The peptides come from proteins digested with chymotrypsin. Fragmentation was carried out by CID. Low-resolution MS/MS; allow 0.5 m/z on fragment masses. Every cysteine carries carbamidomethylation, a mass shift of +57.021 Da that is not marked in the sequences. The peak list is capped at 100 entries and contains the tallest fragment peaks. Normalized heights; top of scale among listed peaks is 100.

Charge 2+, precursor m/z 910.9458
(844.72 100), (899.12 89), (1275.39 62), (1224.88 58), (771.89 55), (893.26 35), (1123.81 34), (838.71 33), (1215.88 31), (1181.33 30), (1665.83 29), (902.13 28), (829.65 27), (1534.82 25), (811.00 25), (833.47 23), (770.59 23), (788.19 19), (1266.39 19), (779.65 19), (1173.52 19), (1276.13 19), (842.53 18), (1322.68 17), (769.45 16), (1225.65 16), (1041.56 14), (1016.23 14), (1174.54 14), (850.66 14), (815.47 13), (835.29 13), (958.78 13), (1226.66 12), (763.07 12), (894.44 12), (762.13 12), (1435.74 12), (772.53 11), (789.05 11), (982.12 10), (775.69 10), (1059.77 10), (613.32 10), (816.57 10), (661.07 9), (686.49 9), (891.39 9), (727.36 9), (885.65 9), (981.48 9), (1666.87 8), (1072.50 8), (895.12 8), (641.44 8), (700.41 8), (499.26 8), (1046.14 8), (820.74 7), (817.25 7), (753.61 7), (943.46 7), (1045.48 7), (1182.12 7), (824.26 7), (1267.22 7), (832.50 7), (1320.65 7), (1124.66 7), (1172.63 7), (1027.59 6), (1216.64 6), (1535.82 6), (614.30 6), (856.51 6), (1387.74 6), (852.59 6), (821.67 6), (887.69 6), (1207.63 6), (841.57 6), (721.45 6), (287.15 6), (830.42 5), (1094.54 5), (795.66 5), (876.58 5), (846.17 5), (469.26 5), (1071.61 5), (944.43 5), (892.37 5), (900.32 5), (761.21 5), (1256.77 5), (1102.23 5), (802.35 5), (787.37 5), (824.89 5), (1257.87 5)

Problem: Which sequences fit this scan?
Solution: YDTNTGKEGKLDIVMH, 0.99

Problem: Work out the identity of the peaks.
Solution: 287.15 = y2 | 499.26 = y4 | 721.45 = y13++ | 727.36 = y6 | 771.89 = y14++ | 829.65 = y15++ | 833.47 = b15++ | 891.39 = b8-H2O | 902.13 = precursor-H2O++ | 1041.56 = y9 | 1094.54 = b10 | 1207.63 = b11 | 1322.68 = b12 | 1435.74 = b13 | 1534.82 = b14 | 1535.82 = b14 iso1 | 1665.83 = b15 | 1666.87 = b15 iso1